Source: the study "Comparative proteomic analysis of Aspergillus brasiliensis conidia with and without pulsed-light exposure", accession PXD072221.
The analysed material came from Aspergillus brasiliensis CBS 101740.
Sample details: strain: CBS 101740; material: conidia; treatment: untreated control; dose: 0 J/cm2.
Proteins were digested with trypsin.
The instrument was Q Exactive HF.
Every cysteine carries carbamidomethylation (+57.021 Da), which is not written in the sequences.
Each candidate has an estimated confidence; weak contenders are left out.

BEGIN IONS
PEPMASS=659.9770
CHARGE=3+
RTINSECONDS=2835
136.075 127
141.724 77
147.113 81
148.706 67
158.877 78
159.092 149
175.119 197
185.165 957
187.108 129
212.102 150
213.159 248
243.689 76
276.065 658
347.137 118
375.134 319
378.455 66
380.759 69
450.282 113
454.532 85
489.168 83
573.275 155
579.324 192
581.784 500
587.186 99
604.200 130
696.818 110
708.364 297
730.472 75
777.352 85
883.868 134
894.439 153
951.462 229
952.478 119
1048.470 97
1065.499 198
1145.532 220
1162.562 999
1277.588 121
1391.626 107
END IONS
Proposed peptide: VICDVNDPNGWEEFKR
ID confidence: 99%
Mods: only the fixed ones; Calculated mass: 1976.9051 Da; Intensity explained: 77%; Bond coverage: 11 of 15; From protein: Plasma membrane ATPase (ASPBRDRAFT_131155, A0A1L9UCL1); Observed mass: 1976.909 Da; Order not shown by the fragments: V1-I2, C3-V5, F14-K15
Fragment assignments: immonium W at 159.092, y1 at 175.119, a2 at 185.165, PN internal at 212.102, b2 at 213.159, CD internal at 276.065, CDV internal at 375.134, y3 at 450.282, y9-NH3^2 at 573.275, y4 at 579.324, y9^2 at 581.784, y5 at 708.364, y6 at 894.439, y7 at 951.462, y8-NH3 at 1048.470, y8 at 1065.499, y9-NH3 at 1145.532, y9 at 1162.562, y10 at 1277.588, y11 at 1391.626